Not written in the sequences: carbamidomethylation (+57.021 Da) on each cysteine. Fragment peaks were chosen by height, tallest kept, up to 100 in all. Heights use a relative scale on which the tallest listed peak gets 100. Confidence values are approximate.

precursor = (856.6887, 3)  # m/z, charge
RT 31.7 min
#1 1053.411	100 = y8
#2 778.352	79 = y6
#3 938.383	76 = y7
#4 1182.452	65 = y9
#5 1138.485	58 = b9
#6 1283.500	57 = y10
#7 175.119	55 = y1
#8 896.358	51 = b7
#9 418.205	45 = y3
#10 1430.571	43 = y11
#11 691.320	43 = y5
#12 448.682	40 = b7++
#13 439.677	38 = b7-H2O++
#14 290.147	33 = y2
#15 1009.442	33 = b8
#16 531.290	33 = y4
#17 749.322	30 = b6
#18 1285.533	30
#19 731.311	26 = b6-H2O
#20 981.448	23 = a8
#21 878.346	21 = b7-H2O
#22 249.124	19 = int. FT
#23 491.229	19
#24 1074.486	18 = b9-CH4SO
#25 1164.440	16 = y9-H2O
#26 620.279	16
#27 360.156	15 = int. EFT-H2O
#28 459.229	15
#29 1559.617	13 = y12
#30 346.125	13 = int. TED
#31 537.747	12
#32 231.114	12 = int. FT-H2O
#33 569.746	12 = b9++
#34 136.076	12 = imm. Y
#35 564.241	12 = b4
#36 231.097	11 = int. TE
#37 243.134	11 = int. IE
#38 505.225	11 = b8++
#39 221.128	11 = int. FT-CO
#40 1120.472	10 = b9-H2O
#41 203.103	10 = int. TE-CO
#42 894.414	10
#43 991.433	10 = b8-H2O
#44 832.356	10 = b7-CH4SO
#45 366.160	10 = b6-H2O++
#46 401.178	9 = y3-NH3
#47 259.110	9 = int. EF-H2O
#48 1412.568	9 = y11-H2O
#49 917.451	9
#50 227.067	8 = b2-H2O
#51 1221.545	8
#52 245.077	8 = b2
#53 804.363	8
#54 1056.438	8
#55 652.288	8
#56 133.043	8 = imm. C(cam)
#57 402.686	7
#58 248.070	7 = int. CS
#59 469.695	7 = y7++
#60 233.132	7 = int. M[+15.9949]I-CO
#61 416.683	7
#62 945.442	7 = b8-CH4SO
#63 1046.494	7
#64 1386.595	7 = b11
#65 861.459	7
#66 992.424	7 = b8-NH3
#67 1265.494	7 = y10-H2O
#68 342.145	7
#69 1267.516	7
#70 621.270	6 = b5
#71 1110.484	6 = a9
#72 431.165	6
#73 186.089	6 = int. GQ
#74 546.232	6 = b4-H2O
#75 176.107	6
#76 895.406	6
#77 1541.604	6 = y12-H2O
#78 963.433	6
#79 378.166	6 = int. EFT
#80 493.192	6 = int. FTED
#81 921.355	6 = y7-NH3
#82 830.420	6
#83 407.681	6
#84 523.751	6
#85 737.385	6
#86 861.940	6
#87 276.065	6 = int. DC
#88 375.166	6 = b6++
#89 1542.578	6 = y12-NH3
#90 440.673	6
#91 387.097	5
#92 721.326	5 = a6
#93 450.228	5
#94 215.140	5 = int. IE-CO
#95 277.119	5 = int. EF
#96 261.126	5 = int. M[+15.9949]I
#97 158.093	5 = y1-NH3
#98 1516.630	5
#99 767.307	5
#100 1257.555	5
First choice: EDYRGQM[+15.9949]IEFTEDCSCLQDR
Estimated confidence: confident
Formula: C103H158N30O41S3 | Monoisotopic mass: 2567.0363 Da | Mass error: +3.1 ppm | Intensity explained: 84% | Backbone bonds with an ion: 17 of 19 | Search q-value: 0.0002 | Organism: Homo sapiens | Observed mass: 2567.044 Da

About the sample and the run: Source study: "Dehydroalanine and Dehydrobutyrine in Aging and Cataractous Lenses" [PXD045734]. Organism: Homo sapiens. The study quantifies dehydroalanine and dehydrobutyrine modifications on human lens proteins as a function of donor age and age-related nuclear cataract. Lenses from donors of different age groups, with or without cataract, were dissected into regions and fractionated by solubility before label-free proteomics. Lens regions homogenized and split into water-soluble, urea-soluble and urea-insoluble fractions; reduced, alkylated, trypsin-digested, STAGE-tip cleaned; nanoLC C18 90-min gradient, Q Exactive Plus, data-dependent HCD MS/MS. Sample details: material: lens fiber cells; extract: urea-soluble fraction. Enzyme used for proteolysis: trypsin. Acquired with HCD fragmentation.